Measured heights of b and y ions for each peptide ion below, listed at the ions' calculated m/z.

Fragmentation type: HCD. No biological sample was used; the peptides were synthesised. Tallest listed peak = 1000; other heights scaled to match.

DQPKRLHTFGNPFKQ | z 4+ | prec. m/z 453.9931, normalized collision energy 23
147.076   232 (y1)
244.093   83 (b2)
260.150   1000 (y4^2)
275.171   86 (y2)
317.171   18 (y5^2)
375.205   17 (b9^3)
394.212   51 (b10^3)
422.240   187 (y3)
432.227   263 (b11^3)
438.246   59 (b7^2)
464.577   16 (b12^3)
488.770   83 (b8^2)
519.293   443 (y4)
523.960   50 (y13^3)
556.299   30 (b14^3)
562.304   62 (b9^2)
590.815   371 (b10^2)
647.836   775 (b11^2)
690.357   18 (y6)
769.897   19 (b13^2)

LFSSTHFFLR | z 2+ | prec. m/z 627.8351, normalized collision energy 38
175.119   292 (y1)
261.160   245 (b2)
288.203   78 (y2)
348.192   36 (b3)
360.203   297 (y5^2)
410.727   86 (y6^2)
435.271   221 (y3)
454.243   101 (y7^2)
497.759   187 (y8^2)
571.293   120 (y9^2)
582.340   534 (y4)
673.330   34 (b6)
719.399   412 (y5)
820.446   240 (y6)
907.478   316 (y7)
967.467   22 (b8)
994.510   1000 (y8)
1141.579   196 (y9)

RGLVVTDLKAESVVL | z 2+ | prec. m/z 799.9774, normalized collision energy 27
132.102   294 (y1)
231.170   156 (y2)
426.282   201 (b4)
525.351   315 (b5)
527.324   308 (b10^2)
591.846   526 (b11^2)
635.362   394 (b12^2)
684.896   912 (b13^2)
734.430   1000 (b14^2)
741.425   800 (b7)
854.509   1000 (b8)
982.604   376 (b9)
1182.684   262 (b11)

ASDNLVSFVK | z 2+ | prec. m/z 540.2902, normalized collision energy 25
147.113   398 (y1)
159.076   344 (b2)
246.181   126 (y2)
274.103   66 (b3)
388.146   83 (b4)
393.250   92 (y3)
461.256   30 (y8^2)
480.282   605 (y4)
501.230   217 (b5)
504.772   153 (y9^2)
579.350   1000 (y5)
600.299   96 (b6)
692.434   229 (y6)
806.477   282 (y7)
921.504   598 (y8)
933.468   52 (b9)
1008.536   126 (y9)

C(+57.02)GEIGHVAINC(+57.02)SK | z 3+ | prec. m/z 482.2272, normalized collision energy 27
147.113   71 (y1)
218.059   165 (b2)
234.145   56 (y2)
311.155   15 (y5^2)
327.637   517 (b6^2)
347.102   188 (b3)
377.171   158 (b7^2)
394.175   104 (y3)
396.208   30 (y7^2)
412.690   93 (b8^2)
460.186   14 (b4)
464.737   210 (y8^2)
469.232   15 (b9^2)
493.248   613 (y9^2)
508.218   301 (y4)
517.208   55 (b5)
526.253   40 (b10^2)
549.790   499 (y10^2)
614.311   403 (y11^2)
621.302   342 (y5)
642.822   837 (y12^2)
654.266   274 (b6)
692.340   1000 (y6)
753.335   17 (b7)
791.408   419 (y7)
824.372   34 (b8)
937.456   17 (b9)
985.488   55 (y9)
1051.499   16 (b10)

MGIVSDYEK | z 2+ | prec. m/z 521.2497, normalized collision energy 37
147.113   354 (y1)
189.069   785 (b2)
276.155   360 (y2)
302.153   250 (b3)
370.677   9 (y6^2)
401.222   11 (b4)
439.219   667 (y3)
554.246   274 (y4)
641.278   1000 (y5)
740.346   923 (y6)
853.430   136 (y7)
910.452   615 (y8)

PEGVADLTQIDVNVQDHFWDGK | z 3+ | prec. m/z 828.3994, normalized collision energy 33
147.113   301 (y1)
204.134   773 (y2)
227.103   869 (b2)
284.124   1000 (b3)
319.161   425 (y3)
383.193   934 (b4)
454.230   306 (b5)
505.241   336 (y4)
566.265   112 (y9^2)
569.257   632 (b6)
623.286   248 (y10^2)
652.309   461 (y5)
672.820   139 (y11^2)
682.341   326 (b7)
783.388   170 (b8)
786.876   101 (y13^2)
789.368   479 (y6)
901.429   280 (y15^2)
904.395   316 (y7)
911.447   384 (b9)
916.445   113 (b17^2)
1032.453   279 (y8)
1051.003   136 (y18^2)
1131.522   241 (y9)
1139.558   317 (b11)
1245.565   552 (y10)
1344.633   208 (y11)
1459.660   440 (y12)

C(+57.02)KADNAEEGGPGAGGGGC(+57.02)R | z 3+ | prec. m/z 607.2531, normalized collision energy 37
175.119   108 (y1)
289.133   58 (b2)
394.677   279 (y9^2)
449.193   107 (y4)
506.214   237 (y5)
563.235   1000 (y6)
589.240   65 (b5)
634.273   385 (y7)
660.277   108 (b6)
691.294   748 (y8)
788.347   414 (y9)
845.368   85 (y10)
902.390   266 (y11)
1031.432   74 (y12)
1032.405   65 (b10)

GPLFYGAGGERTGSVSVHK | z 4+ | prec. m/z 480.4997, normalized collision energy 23
147.113   29 (y1)
155.081   245 (b2)
235.640   40 (y4^2)
268.166   163 (b3)
284.172   32 (y2)
285.174   9 (y5^2)
383.240   23 (y3)
386.207   28 (y11^3)
405.214   245 (y12^3)
415.234   120 (b4)
428.893   119 (y13^3)
447.901   109 (y14^3)
470.272   134 (y4)
485.775   9 (y9^2)
502.255   434 (y15^3)
550.296   84 (y10^2)
551.278   306 (y16^3)
569.341   20 (y5)
578.297   86 (b5)
578.807   195 (y11^2)
588.972   120 (y17^3)
591.629   9 (b18^3)
607.318   1000 (y12^2)
635.319   231 (b6)
642.836   229 (y13^2)
671.347   806 (y14^2)
675.826   57 (b14^2)
706.356   37 (b7)
752.879   370 (y15^2)
826.413   44 (y16^2)